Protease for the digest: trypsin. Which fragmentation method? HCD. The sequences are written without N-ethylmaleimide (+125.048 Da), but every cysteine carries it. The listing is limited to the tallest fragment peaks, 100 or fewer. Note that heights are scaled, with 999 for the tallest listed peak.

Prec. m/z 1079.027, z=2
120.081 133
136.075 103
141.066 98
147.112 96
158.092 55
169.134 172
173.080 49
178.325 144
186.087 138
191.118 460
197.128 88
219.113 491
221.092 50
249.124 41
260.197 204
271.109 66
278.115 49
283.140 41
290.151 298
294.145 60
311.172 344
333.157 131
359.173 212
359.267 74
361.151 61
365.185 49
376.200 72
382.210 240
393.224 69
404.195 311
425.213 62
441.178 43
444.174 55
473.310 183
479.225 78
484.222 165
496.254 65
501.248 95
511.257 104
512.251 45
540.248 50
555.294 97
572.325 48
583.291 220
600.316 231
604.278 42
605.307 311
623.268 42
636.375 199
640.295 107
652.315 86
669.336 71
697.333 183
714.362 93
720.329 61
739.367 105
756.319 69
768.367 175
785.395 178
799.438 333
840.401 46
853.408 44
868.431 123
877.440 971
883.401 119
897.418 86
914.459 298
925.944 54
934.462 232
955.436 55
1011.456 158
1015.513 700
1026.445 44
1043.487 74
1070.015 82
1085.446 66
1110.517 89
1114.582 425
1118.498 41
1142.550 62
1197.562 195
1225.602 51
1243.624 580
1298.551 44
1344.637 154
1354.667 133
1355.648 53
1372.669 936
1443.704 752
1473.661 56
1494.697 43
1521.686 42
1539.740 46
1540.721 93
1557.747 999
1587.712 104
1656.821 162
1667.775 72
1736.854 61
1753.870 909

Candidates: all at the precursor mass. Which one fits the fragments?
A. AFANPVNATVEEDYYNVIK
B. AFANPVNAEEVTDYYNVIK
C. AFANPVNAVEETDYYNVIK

B, sequence AFANPVNAEEVTDYYNVIK. Matched b and y ions: 23 for A, 27 for B and 24 for C.

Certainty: 99%
Ion assignments:
- 1557.747: y13
- 877.440: y15^2
- 1372.669: y11
- 1753.870: y15
- 1443.704: y12
- 1015.513: y8
- 1243.624: y10
- 219.113: b2
- 191.118: a2
- 1114.582: y9
- 311.172: internal NPV
- 799.438: y6
- 404.195: b4
- 290.151: b3
- 914.459: y7
- 382.210: internal ANPV
- 934.462: y16^2
- 600.316: b6
- 583.291: b6-NH3
- 260.197: y2
- 636.375: y5
- 473.310: y4
- 697.333: b7-NH3
- 785.395: b8
- 768.367: b8-NH3
- 169.134: internal PV-CO
- 484.222: b5-NH3
- 1656.821: y14
- 186.087: internal AN
- 1354.667: y11-H2O
- 120.081: immonium F
- 333.157: internal FAN
- 868.431: y15-H2O^2
- 640.295: internal PVNAEE
- 511.257: internal PVNAE
- 136.075: immonium Y
- 147.112: y1
- 501.248: b5
- 714.362: b7
- 1540.721: y13-NH3
- 197.128: internal PV
- 897.418: b9-NH3
- 359.267: y3
- 1043.487: b10
- 376.200: a4
- 1142.550: b11
- 425.213: internal NPVN
- 1736.854: y15-NH3
- 158.092: internal AN-CO
- 444.174: internal NAEE
- 925.944: y16-NH3^2
- 1355.648: y11-NH3
- 540.248: internal YYNV
- 278.115: internal YN
- 572.325: a6
- 1539.740: y13-H2O
- 441.178: internal YYN
- 1521.686: b14
- 283.140: internal ANP